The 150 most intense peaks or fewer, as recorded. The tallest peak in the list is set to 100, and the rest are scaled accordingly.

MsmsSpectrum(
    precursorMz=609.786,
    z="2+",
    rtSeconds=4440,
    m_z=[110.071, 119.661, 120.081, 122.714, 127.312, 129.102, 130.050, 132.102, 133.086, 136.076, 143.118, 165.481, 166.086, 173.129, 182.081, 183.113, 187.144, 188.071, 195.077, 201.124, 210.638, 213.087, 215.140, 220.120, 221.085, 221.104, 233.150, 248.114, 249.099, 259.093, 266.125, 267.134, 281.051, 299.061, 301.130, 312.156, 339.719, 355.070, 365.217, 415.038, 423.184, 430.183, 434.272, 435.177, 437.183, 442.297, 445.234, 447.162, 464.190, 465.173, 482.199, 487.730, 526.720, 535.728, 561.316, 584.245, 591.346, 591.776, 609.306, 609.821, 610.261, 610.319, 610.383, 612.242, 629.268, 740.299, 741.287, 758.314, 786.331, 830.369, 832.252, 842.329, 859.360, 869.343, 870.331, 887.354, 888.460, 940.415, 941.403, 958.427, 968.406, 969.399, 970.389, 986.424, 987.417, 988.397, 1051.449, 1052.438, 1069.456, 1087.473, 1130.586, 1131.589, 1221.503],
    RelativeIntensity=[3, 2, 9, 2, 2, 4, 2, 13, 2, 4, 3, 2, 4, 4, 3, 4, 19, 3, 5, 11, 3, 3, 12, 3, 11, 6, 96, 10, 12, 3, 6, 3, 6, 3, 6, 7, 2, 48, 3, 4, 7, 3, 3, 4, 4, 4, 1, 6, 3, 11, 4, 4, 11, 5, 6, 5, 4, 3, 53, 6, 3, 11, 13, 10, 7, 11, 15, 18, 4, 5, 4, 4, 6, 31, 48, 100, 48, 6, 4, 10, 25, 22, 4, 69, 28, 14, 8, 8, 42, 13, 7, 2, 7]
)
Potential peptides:
* QHSEFEEVTI (99%)
Molecular formula: C53H79N13O20
Theoretical neutral mass: 1217.5564 Da
Explained intensity: 56%
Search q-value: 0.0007
Protein match: Zinc finger MIZ domain-containing protein 1 (ZMIZ1, Q9ULJ6)
Position in protein: 807-816
Neutral mass: 1217.557 Da
Stretches of unproven order: Q1-H2, S3-E4
Fragment matches: imm H = 110.071 | imm F = 120.081 | y1 = 132.102 | int. VT-CO = 173.129 | int. VT-H2O = 183.113 | int. VT = 201.124 | y2-H2O = 215.140 | y2 = 233.150 | b2-H2O = 248.114 | b2-NH3 = 249.099 | int. EE = 259.093 | b2 = 266.125 | b7-H2O++ = 435.177 | b4-H2O = 464.190 | b4-NH3 = 465.173 | b4 = 482.199 | b9-NH3++ = 535.728 | b5-NH3 = 612.242 | b5 = 629.268 | b6-H2O = 740.299 | b6-NH3 = 741.287 | b6 = 758.314 | a7 = 859.360 | b7-H2O = 869.343 | b7-NH3 = 870.331 | b7 = 887.354 | a8 = 958.427 | b8-H2O = 968.406 | b8 = 986.424 | b9-H2O = 1069.456 | b9 = 1087.473

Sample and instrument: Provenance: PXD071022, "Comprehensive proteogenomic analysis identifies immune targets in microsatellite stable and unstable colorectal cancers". The analysed material came from Homo sapiens. Experimental condition: material: primary tumor tissue (colon); clinical group: colorectal adenocarcinoma; extract: HLA class I peptides (W6/32 immunoprecipitation). The peptides under study were measured in the absence of a protease digestion step. Mass spectrometer: Orbitrap Ascend.